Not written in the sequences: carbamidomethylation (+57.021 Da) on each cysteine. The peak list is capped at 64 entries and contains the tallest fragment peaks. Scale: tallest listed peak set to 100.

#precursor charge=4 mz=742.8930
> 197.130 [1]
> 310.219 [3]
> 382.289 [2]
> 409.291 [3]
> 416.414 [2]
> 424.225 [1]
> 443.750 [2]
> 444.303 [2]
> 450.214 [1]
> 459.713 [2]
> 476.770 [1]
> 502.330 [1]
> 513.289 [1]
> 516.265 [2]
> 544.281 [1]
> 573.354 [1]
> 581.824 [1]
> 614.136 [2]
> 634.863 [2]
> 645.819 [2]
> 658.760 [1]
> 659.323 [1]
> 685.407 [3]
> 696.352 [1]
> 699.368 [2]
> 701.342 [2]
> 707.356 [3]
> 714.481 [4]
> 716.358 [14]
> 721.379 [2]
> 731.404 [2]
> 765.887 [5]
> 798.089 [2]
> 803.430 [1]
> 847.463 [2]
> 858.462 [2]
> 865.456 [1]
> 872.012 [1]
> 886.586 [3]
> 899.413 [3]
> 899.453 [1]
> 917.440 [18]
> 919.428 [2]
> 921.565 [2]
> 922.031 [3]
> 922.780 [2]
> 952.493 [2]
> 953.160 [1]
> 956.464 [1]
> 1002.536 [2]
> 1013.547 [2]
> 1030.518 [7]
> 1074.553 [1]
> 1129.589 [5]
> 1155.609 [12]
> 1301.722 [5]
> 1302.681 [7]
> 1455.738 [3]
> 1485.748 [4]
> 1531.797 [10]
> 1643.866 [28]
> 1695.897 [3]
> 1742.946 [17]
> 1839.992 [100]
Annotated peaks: 197.130 internal VP; 444.303 y3; 450.214 b9-H2O++; 707.356 y12-H2O++; 716.358 y12++; 765.887 y13++; 899.413 b9-H2O; 917.440 b9; 952.493 y26+++; 1030.518 b10; 1129.589 b11; 1155.609 y10; 1302.681 y11; 1643.866 y14; 1742.946 y15; 1839.992 y16
Suggested sequence: LGTGKESDELVPVLVEFPNQAEGDRIR - high
Mods: none | Theoretical neutral mass: 2967.5302 Da | Error: +4.3 ppm | Bond coverage: 11 of 26 | Residues the ladder does not order: G2-E9, P18-D24, R25-R27

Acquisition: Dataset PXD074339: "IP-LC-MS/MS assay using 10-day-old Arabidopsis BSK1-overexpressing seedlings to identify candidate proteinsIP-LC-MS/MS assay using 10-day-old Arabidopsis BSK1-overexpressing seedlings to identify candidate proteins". The biological material was derived from Arabidopsis thaliana. Conditions of this sample: material: seedlings; time: 10 days; extract: anti-GFP immunoprecipitation. The proteins had been digested by trypsin. Instrument: timsTOF Pro (fragmentation by CID).